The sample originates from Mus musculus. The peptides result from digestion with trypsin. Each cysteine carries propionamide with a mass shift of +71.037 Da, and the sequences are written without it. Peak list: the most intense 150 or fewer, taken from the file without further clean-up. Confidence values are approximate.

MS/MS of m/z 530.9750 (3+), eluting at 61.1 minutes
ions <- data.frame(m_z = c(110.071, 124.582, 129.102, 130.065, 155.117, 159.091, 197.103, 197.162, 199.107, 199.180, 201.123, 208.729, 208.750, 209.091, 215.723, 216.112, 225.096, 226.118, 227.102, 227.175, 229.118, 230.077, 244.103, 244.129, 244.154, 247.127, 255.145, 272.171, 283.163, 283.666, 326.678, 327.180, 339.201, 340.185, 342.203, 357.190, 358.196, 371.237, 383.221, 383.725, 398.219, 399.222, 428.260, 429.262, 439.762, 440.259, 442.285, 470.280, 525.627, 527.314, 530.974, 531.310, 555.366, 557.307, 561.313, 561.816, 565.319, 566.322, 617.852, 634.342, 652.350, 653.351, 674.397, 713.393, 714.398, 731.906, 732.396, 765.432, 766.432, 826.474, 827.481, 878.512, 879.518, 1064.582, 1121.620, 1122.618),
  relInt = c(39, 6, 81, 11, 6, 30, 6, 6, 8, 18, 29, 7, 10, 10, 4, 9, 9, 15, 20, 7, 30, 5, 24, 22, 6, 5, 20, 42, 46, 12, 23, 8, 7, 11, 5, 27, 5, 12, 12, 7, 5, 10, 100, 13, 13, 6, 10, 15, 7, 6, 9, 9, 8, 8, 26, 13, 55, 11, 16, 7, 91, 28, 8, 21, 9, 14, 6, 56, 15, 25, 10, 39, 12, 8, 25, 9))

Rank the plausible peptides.
KDLLGWLLSHGVPR
Reliability: very strong, 99%

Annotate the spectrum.
immonium H: 110.071
immonium W: 159.091
internal-SH-CO: 197.103
internal-LL-CO: 199.180
internal-LS: 201.123
internal-SH: 225.096
b2-H2O: 226.118
b2-NH3: 227.102
internal-LL: 227.175
internal-DL: 229.118
b2: 244.129
y2-NH3: 255.145
y2: 272.171
y5^2: 283.163
y5^2 M+1: 283.666
y6^2: 326.678
y6^2 M+1: 327.180
b3-H2O: 339.201
b3-NH3: 340.185
internal-DLL: 342.203
internal-LGW: 357.190
internal-LGW M+1: 358.196
y3: 371.237
y7^2: 383.221
y7^2 M+1: 383.725
internal-DLLG: 399.222
y4: 428.260
y4 M+1: 429.262
y8^2: 439.762
b8^2: 470.280
b5: 527.314
precursor^3: 530.974
precursor^3 M+1: 531.310
y10^2: 561.313
y10^2 M+1: 561.816
y5: 565.319
y5 M+1: 566.322
y11^2: 617.852
y6-H2O: 634.342
y6: 652.350
y6 M+1: 653.351
y12^2: 674.397
b6: 713.393
b6 M+1: 714.398
y13^2: 731.906
y7: 765.432
y7 M+1: 766.432
b7: 826.474
b7 M+1: 827.481
y8: 878.512
y8 M+1: 879.518
y9: 1064.582
y10: 1121.620
y10 M+1: 1122.618

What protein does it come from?
RIKEN cDNA 2410002F23 gene (2410002F23Rik, Q3TE80), residues 217 to 230.

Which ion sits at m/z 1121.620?
At m/z 1121.620 the ion is y10, which denotes the last 10 residues (GWLLSHGVPR), charge 1+.